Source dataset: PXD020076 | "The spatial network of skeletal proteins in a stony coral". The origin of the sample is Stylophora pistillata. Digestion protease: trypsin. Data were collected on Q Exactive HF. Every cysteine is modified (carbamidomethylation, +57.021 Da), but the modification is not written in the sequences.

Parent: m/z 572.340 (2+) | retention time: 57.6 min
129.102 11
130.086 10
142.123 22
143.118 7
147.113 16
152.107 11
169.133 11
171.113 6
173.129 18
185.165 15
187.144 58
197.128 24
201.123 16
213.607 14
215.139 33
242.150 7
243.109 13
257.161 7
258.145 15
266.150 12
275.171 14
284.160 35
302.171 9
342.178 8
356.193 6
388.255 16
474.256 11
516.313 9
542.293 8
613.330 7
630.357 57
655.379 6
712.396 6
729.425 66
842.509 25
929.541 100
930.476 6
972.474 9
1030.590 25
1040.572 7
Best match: LTSLVNQIQK (confidence 0.99)
Chemical formula: C50H90N14O16
Theoretical neutral mass: 1142.6659 Da
Intensity explained: 81%
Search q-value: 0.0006
From protein: Uncharacterized protein (AWC38_SpisGene4292, A0A2B4SPA7)
Taxon: Stylophora pistillata
Neutral mass: 1142.665 Da
Order not shown by the fragments: none
Interpreted peaks: 129.102 y1-H2O, 130.086 y1-NH3, 147.113 y1, 173.129 internal SL-CO, 187.144 a2, 197.128 b2-H2O, 201.123 internal SL, 215.139 b2, 242.150 internal QI, 243.109 internal NQ, 257.161 y2-H2O, 258.145 y2-NH3, 275.171 y2, 284.160 b3-H2O, 302.171 b3, 342.178 internal VNQ, 356.193 internal NQI, 388.255 y3, 516.313 y4, 613.330 y5-NH3, 630.357 y5, 712.396 y6-NH3, 729.425 y6, 842.509 y7, 929.541 y8, 1030.590 y9